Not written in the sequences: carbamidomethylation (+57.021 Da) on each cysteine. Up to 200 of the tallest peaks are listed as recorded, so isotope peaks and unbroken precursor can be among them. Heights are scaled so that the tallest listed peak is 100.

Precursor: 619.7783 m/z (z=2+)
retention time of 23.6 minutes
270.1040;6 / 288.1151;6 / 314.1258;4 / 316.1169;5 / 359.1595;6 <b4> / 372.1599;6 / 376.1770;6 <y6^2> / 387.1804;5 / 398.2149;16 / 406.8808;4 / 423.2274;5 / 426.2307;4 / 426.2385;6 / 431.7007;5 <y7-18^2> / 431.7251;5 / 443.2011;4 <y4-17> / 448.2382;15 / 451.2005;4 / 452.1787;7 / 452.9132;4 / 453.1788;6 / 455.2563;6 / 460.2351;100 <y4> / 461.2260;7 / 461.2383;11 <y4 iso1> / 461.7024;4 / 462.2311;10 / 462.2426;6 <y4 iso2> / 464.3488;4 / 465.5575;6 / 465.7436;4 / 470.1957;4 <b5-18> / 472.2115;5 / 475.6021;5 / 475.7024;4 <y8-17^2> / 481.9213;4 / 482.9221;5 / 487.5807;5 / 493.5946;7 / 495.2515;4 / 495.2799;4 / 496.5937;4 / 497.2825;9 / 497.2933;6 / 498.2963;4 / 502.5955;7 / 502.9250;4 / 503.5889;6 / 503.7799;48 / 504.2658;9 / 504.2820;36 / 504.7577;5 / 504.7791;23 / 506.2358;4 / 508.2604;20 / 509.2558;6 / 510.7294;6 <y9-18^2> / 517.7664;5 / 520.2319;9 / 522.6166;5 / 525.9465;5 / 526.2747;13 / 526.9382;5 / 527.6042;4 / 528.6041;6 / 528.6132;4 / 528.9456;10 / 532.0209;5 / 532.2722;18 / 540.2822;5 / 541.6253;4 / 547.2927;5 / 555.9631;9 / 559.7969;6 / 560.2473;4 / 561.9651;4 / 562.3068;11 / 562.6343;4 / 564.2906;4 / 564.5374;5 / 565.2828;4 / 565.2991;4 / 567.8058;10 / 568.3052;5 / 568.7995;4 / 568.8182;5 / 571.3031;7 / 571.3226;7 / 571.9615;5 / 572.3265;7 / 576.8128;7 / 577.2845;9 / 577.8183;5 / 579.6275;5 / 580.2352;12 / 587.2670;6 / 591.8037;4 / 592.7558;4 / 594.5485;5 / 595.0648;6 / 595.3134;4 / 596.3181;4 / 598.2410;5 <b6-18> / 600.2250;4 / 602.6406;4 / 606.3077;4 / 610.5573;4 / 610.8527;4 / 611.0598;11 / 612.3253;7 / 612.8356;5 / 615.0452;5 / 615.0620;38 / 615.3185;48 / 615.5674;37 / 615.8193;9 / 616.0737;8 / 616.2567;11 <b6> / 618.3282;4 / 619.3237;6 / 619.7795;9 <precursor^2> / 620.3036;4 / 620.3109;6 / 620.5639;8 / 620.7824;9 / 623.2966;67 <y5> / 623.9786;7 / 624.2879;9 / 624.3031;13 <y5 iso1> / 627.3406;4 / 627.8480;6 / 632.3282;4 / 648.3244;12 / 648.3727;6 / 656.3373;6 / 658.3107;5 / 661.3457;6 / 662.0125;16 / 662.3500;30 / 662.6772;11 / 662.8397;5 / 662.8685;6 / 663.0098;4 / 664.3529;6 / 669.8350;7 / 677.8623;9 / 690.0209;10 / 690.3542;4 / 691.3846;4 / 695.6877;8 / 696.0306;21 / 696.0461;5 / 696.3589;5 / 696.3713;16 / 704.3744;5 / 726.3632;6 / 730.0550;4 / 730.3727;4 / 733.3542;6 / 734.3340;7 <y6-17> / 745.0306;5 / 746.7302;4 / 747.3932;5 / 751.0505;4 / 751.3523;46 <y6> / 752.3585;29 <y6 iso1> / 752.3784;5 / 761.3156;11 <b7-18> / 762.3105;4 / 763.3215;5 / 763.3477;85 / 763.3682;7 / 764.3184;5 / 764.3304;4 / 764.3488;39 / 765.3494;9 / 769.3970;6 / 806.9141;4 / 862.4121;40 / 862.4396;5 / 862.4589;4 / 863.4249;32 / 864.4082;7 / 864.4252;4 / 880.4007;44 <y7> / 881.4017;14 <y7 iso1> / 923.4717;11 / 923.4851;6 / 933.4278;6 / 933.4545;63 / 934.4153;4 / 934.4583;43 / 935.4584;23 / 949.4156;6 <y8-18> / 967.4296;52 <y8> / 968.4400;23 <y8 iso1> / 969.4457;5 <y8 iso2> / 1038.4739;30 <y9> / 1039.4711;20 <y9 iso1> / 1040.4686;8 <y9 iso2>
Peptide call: EAASEQYPGMR, 0.99
Monoisotopic mass: 1237.5397 Da | Share of listed intensity explained: 26% | Bonds covered: 6 of 10 | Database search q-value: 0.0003 | Protein match: Protein translocase subunit SecY (NEF87_003013, A0ABY6HTP8) | Location: 521-531 | Taxon: Candidatus Lokiarchaeum | Measured neutral mass: 1237.542 Da | Order not fixed by the main ion series: E1-A2, P8-R11

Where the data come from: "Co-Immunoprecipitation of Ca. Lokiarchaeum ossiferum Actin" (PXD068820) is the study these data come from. The sample was sourced from Candidatus Lokiarchaeum ossiferum. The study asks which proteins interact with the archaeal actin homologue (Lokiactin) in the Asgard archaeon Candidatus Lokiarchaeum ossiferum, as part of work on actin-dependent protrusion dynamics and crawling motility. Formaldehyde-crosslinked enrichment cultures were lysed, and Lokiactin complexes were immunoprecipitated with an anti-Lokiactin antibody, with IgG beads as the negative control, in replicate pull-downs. Protein digestion was performed with trypsin. The mass spectrometer was timsTOF HT.